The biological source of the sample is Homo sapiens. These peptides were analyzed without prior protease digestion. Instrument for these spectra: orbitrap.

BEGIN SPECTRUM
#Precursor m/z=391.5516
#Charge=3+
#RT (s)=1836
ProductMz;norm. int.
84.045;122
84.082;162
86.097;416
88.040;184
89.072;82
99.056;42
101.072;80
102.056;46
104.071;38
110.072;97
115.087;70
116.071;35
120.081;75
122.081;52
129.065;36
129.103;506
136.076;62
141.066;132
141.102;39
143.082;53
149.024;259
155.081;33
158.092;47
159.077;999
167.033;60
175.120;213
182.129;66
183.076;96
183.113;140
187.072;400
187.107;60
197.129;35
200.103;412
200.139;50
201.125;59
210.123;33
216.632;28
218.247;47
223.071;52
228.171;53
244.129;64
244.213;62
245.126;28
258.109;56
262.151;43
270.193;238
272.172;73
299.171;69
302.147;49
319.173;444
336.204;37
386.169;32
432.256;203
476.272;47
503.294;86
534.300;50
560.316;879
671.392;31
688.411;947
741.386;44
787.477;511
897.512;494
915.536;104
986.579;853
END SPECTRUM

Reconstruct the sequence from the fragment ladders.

Precursor m/z 391.5516, charge 3+, neutral mass 1171.633 Da.

y series from the C-terminal end, starting value H2O + H+ (19.018):
y1 175.120: +156.102 = R
y2 262.151: +87.031 = S
y3 319.173: +57.022 = G
y4 432.256: +113.083 = L/I
y5 503.294: +71.038 = A
y6 560.316: +57.022 = G
y7 688.411: +128.095 = K
y8 787.477: +99.066 = V
y9 915.536: +128.059 = Q
y10 986.579: +71.043 = A
From the final y ion to the full peptide (MH+): 186.06 = a gap, perhaps W, or A + D, or E + G

Beginning at a proton (1.007), read the b ions from the N-terminus:
b ion 187.072: +186.065 = a gap, perhaps W, or A + D, or E + G
b ion 258.109: +71.037 = A
b ion 386.169: +128.060 = Q
b ion 741.386: +355.217 = a gap of unknown composition

So far the sequence reads [186.065 Da]AQVKGALGSR, with masses in place of the unread parts. L stands for leucine or isoleucine, which have the same mass.

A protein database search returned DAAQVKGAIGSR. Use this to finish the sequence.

186.065: DA, 186.064 by calculation
Peptide mass: 1171.631 Da (calculated).

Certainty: secure
Ions assigned:
84.05: imm Q-NH3
84.08: imm K-NH3
86.10: imm L/I
88.04: a_1
101.07: imm Q
115.09: int. AA-CO
129.07: int. GA
143.08: int. AA
158.09: y_1-NH3
159.08: a_2
175.12: y_1
187.07: b_2
200.10: int. AQ
216.63: y_4++
228.17: int. VK
245.13: y_2-NH3
258.11: b_3
262.15: y_2
299.17: int. AQV
302.15: y_3-NH3
319.17: y_3
386.17: b_4
432.26: y_4
503.29: y_5
560.32: y_6
671.39: y_7-NH3
688.41: y_7
741.39: b_8
787.48: y_8
915.54: y_9
986.58: y_10